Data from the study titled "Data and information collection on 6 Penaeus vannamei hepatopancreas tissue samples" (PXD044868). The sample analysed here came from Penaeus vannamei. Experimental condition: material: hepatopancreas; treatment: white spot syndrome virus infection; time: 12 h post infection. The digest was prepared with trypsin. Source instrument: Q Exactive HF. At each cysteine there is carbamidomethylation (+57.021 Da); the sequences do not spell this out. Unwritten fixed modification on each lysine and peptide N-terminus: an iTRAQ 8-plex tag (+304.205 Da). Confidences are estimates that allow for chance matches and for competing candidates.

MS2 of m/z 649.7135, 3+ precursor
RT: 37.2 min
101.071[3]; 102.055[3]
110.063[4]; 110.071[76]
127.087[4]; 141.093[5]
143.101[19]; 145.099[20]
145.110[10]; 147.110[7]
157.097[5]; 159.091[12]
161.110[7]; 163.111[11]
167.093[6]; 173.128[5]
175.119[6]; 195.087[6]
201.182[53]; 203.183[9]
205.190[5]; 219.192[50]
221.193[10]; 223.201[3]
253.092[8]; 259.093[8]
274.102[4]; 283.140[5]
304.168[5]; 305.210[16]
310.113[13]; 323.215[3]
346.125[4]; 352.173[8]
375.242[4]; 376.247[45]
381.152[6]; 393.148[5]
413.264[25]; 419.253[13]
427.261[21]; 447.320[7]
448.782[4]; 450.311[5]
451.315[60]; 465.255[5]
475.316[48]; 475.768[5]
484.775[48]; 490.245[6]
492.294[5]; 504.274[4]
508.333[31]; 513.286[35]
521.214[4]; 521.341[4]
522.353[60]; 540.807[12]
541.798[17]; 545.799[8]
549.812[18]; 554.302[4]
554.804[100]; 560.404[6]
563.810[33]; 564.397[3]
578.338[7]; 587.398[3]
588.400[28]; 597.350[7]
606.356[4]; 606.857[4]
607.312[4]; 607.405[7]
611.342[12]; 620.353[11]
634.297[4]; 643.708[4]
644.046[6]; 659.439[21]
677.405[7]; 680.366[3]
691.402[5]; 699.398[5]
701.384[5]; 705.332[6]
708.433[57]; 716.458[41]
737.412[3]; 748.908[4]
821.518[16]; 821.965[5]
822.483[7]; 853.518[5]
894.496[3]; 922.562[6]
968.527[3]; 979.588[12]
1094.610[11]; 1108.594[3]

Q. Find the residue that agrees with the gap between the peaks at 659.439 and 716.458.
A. The separation is 57.019, consistent with glycine (G) at residue mass 57.021.

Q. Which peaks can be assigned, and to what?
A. imm. H 110.071, imm. W 159.091, int GH-CO 167.093, int GH 195.087, int HD 253.092, int DGT 274.102, tag ion 305.210, int GHD 310.113, b1+ 376.247, int AGHD 381.152, b6++ 427.261, a2+ 447.320, y1+ 451.315, b2+ 475.316, b7-H2O++ 475.768, b7++ 484.775, b8++ 513.286, y2+ 522.353, b9-H2O++ 554.804, a3+ 560.404, b9++ 563.810, b3+ 588.400, b10-H2O++ 611.342, b10++ 620.353, parent-H2O+++ 643.708, parent-H2O+++ 13C 644.046, b4+ 659.439, y10++ 680.366, y3-NH3+ 691.402, y3+ 708.433, b5+ 716.458, b12++ 748.908, y4+ 821.518, b6+ 853.518, y5+ 922.562, y6+ 979.588, y7+ 1094.610, b9-H2O+ 1108.594

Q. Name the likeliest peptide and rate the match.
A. AVIAGHDGTLWAK (0.99)

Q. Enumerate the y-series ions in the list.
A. y1, y2, y3, y4, y5, y6, y7 and y10.

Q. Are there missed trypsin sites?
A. Zero missed sites.

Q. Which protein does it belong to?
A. Profilin (A5J297), residues 20 to 32; the same sequence is also encoded elsewhere (other genes: 1).